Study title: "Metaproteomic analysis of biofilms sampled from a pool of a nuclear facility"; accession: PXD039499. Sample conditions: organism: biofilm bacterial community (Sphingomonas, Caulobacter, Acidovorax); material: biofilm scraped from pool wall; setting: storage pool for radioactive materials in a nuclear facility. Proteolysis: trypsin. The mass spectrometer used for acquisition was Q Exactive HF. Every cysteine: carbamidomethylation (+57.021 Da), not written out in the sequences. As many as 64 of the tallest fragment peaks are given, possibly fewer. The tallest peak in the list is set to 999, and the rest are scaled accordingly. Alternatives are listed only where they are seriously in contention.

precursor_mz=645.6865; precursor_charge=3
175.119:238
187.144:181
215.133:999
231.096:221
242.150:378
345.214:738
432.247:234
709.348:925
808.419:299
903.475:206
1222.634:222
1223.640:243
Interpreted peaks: 231.10 = TE internal, 242.15 = b2, 345.21 = y3, 432.25 = y4, 709.35 = y6, 808.42 = y7, 1222.63 = y11, 1223.64 = y11 M+1
Putative peptide: LQTELKTEALVNYSPTK
P(correct): 0.90
PTMs: none | Molecular formula: C86H143N21O29 | Theoretical neutral mass: 1934.0361 Da | Precursor mass error: +0.8 ppm | Bonds covered: 6 of 16 | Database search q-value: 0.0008 | Order not shown by the fragments: L1-Q2, T3-K6, T7-L10, N12-Y13, P15-K17